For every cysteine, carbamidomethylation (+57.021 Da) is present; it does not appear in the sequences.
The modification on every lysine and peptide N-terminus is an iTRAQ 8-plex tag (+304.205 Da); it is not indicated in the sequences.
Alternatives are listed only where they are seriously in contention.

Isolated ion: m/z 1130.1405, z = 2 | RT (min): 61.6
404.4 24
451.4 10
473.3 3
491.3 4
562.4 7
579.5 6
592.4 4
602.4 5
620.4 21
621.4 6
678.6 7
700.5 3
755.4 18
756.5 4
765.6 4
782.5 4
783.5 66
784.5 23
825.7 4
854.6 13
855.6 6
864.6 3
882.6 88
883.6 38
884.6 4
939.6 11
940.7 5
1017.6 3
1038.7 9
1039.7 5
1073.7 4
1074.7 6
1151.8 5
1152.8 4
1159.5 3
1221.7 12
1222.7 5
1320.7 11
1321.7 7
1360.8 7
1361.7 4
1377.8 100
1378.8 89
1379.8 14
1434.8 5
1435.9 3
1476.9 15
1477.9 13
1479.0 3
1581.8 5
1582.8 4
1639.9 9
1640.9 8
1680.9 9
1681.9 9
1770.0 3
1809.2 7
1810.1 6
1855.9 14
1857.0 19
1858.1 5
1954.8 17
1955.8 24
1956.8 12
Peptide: VSEYVPEIVNFVQK
P(correct): 0.99
Mods: only the fixed ones | Monoisotopic mass: 2258.2772 Da | Precursor mass error: -4.8 ppm | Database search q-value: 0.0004
Labelled peaks:
404.4 24 b1
451.4 10 y1
473.3 3 b2-H2O
491.3 4 b2
562.4 7 y2-NH3
579.5 6 y2
592.4 4 a3
602.4 5 b3-H2O
620.4 21 b3
621.4 6 b3 iso1
678.6 7 y3
700.5 3 unassigned
755.4 18 a4
756.5 4 unassigned
765.6 4 b4-H2O
782.5 4 unassigned
783.5 66 b4
784.5 23 b4 iso1
825.7 4 y4
854.6 13 a5
855.6 6 unassigned
864.6 3 b5-H2O
882.6 88 b5
883.6 38 b5 iso1
884.6 4 unassigned
939.6 11 y5
940.7 5 y5 iso1
1017.6 3 unassigned
1038.7 9 y6
1039.7 5 y6 iso1
1073.7 4 unassigned
1074.7 6 unassigned
1151.8 5 y7
1152.8 4 y7 iso1
1159.5 3 unassigned
1221.7 12 b8
1222.7 5 b8 iso1
1320.7 11 b9
1321.7 7 b9 iso1
1360.8 7 y9-NH3
1361.7 4 y9-NH3 iso1
1377.8 100 y9
1378.8 89 y9 iso1
1379.8 14 unassigned
1434.8 5 b10
1435.9 3 b10 iso1
1476.9 15 y10
1477.9 13 y10 iso1
1479.0 3 unassigned
1581.8 5 b11
1582.8 4 b11 iso1
1639.9 9 y11
1640.9 8 y11 iso1
1680.9 9 b12
1681.9 9 b12 iso1
1770.0 3 unassigned
1809.2 7 b13
1810.1 6 b13 iso1
1855.9 14 y13
1857.0 19 y13 iso1
1858.1 5 unassigned
1954.8 17 unassigned
1955.8 24 unassigned
1956.8 12 unassigned

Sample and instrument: Source species: Rattus rattus. The sample: material: INS-1E insulinoma cells; strain: INS-1E. Cleaved with trypsin. The measurements used LTQ Orbitrap Velos as the mass spectrometer and CID for fragmentation. Fragment m/z values are accurate only to about 0.5.